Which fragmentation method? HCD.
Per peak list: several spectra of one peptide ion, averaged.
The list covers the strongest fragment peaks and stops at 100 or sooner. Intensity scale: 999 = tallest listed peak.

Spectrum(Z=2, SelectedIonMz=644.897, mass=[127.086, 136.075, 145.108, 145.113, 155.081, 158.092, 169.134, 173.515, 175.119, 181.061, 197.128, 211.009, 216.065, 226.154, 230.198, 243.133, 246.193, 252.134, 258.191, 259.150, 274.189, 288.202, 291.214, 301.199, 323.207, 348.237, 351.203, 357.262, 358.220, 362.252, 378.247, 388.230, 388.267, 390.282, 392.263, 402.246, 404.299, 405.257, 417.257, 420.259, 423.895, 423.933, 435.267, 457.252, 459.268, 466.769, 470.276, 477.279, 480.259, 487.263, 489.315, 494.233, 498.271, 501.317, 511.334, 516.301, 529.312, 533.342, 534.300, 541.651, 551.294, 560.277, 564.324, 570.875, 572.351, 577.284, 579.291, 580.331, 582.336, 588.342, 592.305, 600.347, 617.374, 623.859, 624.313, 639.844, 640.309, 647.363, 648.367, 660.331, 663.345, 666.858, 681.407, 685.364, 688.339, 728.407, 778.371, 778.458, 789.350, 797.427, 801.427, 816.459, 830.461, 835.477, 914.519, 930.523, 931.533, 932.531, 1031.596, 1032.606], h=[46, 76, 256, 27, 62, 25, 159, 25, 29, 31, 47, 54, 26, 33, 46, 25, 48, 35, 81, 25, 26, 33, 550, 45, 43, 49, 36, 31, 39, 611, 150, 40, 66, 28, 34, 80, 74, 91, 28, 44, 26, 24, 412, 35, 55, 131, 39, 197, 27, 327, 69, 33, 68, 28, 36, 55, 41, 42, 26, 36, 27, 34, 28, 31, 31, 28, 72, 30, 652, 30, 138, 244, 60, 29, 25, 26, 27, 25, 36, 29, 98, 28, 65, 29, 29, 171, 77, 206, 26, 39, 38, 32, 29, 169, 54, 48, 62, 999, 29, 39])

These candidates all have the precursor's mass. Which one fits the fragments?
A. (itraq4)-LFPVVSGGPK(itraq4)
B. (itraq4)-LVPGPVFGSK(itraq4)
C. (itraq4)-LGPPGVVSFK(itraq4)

B: (itraq4)-LVPGPVFGSK(itraq4). Count the b and y ions that match: 6 for A, 14 for B and 4 for C.

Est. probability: 0.99
Fragment ions: y8+ = 932.531; y4+ = 582.336; y1+ = 291.214; y3+ = 435.267; intact tag = 145.108; y6+ = 778.458; y7+ = 835.477; internal-VP-CO = 169.134; y2+ = 378.247; y8++ = 466.769; b1+ = 258.191; internal-PGPVF = 498.271; y5+ = 681.407; internal-PG = 155.081; y9++ = 516.301; y8-H2O+ = 914.519; internal-VP = 197.128; internal-PG-CO = 127.086; a1+ = 230.198; b4+ = 511.334; internal-VPGP = 351.203; internal-PGP = 252.134; b2+ = 357.262; y9+ = 1031.596; y4-H2O+ = 564.324; y3-H2O+ = 417.257; y1-NH3+ = 274.189